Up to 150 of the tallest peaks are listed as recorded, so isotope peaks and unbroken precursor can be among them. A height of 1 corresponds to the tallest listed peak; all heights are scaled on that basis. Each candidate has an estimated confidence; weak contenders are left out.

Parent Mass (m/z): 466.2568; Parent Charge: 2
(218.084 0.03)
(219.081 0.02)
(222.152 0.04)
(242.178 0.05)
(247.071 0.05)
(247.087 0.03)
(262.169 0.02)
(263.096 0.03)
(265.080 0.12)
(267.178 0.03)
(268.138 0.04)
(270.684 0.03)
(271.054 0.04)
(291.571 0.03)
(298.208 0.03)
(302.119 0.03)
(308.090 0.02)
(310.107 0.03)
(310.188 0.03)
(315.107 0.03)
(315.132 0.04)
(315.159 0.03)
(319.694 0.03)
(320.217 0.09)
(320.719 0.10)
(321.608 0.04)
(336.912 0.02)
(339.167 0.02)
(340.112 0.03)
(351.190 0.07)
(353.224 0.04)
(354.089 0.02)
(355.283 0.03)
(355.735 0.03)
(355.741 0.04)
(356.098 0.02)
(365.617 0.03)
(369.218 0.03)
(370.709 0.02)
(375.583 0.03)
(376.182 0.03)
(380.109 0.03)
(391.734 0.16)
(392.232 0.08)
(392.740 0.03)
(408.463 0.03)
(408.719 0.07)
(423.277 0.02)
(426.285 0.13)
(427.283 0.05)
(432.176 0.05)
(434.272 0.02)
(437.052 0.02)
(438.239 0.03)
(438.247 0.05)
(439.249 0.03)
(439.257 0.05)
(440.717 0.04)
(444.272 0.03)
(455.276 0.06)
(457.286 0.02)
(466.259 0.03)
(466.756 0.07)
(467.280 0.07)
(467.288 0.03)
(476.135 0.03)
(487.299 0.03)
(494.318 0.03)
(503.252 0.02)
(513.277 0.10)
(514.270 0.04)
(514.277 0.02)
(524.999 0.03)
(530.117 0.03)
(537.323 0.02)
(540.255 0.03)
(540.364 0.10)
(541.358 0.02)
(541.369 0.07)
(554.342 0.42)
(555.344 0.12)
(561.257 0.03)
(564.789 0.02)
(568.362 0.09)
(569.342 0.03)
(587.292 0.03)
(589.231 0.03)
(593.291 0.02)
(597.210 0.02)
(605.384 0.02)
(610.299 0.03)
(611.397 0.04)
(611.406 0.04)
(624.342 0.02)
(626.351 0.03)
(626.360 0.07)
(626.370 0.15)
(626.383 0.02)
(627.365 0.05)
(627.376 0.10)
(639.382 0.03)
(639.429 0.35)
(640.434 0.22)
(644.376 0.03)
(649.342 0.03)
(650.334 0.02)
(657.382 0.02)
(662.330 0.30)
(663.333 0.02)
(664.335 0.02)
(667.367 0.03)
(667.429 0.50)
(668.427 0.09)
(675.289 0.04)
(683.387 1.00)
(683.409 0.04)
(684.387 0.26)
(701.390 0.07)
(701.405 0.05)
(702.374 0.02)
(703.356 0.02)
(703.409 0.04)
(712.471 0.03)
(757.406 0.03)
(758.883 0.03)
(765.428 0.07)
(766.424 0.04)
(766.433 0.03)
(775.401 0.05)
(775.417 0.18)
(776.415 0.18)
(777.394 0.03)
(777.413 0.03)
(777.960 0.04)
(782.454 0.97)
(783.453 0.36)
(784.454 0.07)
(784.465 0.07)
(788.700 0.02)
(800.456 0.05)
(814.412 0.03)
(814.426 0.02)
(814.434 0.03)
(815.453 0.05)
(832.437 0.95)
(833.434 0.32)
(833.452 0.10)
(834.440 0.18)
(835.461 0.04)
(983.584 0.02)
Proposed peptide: VGLRQLDM
Confidence in the match: 99%
Elemental formula: C39H70N12O12S
Error: +3.6 ppm
Share of listed intensity explained: 52%
Bond coverage: 7 of 7
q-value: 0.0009
Observed mass: 930.499 Da
Annotation: y2-18 (247.071); y2 (265.080); b7^2 (391.734); b7^2 M+1 (392.232); b4 (426.285); int GLRQ (455.276); prec^2 (466.259); int RQLD (513.277); int RQLD M+1 (514.277); b5-17 (537.323); b5 (554.342); b5 M+1 (555.344); a6 (639.429); a6 M+1 (640.434); y5 (662.330); y5 M+1 (663.333); b6 (667.429); b6 M+1 (668.427); y6-18 (757.406); b7-17 (765.428); b7-17 M+1 (766.433); y6 (775.417); y6 M+1 (776.415); y6 M+2 (777.413); b7 (782.454); b7 M+1 (783.453); b7 M+2 (784.454); y7-18 (814.434); y7 (832.437); y7 M+1 (833.434); y7 M+2 (834.440)

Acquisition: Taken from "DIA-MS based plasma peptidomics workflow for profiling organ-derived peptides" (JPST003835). organism=Mus musculus. The sample: material: plasma; extract: endogenous peptide extract. Protease: none. MS instrument: timsTOF HT.